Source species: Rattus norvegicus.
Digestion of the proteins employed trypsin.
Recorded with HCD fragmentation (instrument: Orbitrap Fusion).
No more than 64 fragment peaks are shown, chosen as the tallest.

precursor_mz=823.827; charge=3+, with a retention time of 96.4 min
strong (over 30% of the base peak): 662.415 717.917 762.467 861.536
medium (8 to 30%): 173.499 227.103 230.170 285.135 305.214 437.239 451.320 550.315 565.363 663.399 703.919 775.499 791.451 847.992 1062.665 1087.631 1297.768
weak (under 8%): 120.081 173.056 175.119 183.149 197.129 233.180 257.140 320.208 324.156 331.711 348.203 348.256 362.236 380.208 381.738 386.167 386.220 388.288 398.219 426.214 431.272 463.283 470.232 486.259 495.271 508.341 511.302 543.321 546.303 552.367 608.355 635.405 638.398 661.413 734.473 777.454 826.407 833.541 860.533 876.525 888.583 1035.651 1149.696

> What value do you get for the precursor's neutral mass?
2468.459 Da, obtained as 3 × (m/z − 1.00728).

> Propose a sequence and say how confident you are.
(+304.21)-GTSIVVPEPLHFLLPGGK(+304.21) - very high, 99%

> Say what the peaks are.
{"451.320": "y1", "508.341": "y2", "565.363": "y3", "662.415": "y4", "331.711": "y4++", "775.499": "y5", "888.583": "y6", "1035.651": "y7", "362.236": "b1", "463.283": "b2", "550.315": "b3", "663.399": "b4", "762.467": "b5", "861.536": "b6", "1087.631": "b8", "1297.768": "b10", "717.917": "b11++", "791.451": "b12++", "847.992": "b13++", "635.405": "a4", "734.473": "a5", "833.541": "a6", "197.129": "int(VP)", "227.103": "int(PE)", "257.140": "int(HF-CO)", "285.135": "int(HF)", "324.156": "int(PEP)", "348.203": "int(PLH)", "398.219": "int(LHF)", "437.239": "int(PEPL)", "495.271": "int(PLHF)", "511.302": "int(LHFL)", "608.355": "int(PLHFL)", "120.081": "F immonium", "305.214": "whole tag"}

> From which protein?
Ufm1-specific protease 2 (Ufsp2, Q5XIB4), residues 182 to 199.

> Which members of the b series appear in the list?
b1, b2, b3, b4, b5, b6, b8, b10, b11, b12 and b13.

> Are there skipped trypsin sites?
None.

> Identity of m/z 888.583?
For m/z 888.583, the assignment is y6: the last 6 residues (LLPGGK), charge 1+.